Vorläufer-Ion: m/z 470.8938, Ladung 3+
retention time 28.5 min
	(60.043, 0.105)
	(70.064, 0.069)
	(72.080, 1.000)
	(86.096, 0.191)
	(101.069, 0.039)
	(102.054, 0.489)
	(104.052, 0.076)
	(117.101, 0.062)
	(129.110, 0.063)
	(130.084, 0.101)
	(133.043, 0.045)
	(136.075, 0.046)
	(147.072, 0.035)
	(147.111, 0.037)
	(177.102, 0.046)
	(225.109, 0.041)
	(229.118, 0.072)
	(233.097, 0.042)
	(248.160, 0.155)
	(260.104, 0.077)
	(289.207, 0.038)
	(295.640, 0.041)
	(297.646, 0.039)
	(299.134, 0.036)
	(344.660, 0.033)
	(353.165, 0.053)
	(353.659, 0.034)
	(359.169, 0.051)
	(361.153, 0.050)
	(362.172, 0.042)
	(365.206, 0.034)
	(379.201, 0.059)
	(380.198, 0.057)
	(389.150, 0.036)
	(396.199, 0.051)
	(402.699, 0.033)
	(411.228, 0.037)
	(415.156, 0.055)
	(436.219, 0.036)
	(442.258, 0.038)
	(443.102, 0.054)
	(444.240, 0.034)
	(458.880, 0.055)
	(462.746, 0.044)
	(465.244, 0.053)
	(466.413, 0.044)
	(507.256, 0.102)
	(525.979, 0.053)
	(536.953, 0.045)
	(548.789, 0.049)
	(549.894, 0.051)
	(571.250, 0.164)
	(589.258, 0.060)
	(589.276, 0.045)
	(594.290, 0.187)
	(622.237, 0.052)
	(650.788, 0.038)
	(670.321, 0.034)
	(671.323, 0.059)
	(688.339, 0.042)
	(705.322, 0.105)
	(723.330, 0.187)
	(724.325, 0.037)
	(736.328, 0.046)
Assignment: VC(+57.02)VETVESGAMTK (firm, 99%)
PTMs: carbamidomethylation on C2
Chemical formula: C57H99N15O22S2
Monoisotopic mass: 1409.6531 Da
Share of listed intensity explained: 64%
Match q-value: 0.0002
Species: Homo sapiens
Measured neutral mass: 1409.660 Da
Residues whose order the peaks leave open: V1-C2, E4-T5, G9-A10
Annotated peaks: {"60.043": "immonium S", "72.080": "immonium V", "102.054": "immonium E", "104.052": "immonium M", "130.084": "y1-NH3", "133.043": "immonium C(cam)", "147.111": "y1", "229.118": "int VE", "248.160": "y2", "260.104": "b2", "297.646": "y6 2+", "353.165": "y7-H2O 2+", "353.659": "y7-NH3 2+", "359.169": "b3", "361.153": "int GAMT", "362.172": "y7 2+", "379.201": "y3", "402.699": "y8-H2O 2+", "507.256": "y5", "571.250": "b5-H2O", "589.258": "b5", "594.290": "y6", "670.321": "b6-H2O", "688.339": "b6", "705.322": "y7-H2O", "723.330": "y7"}

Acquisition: Sample source (organism): Homo sapiens. Sample conditions: material: kidney explant tissue (formalin-fixed paraffin-embedded); clinical group: non-diabetic control. The peptides result from digestion with trypsin. Tandem mass spectra were obtained on 6550 iFunnel Q-TOF LC/MS by means of CID fragmentation.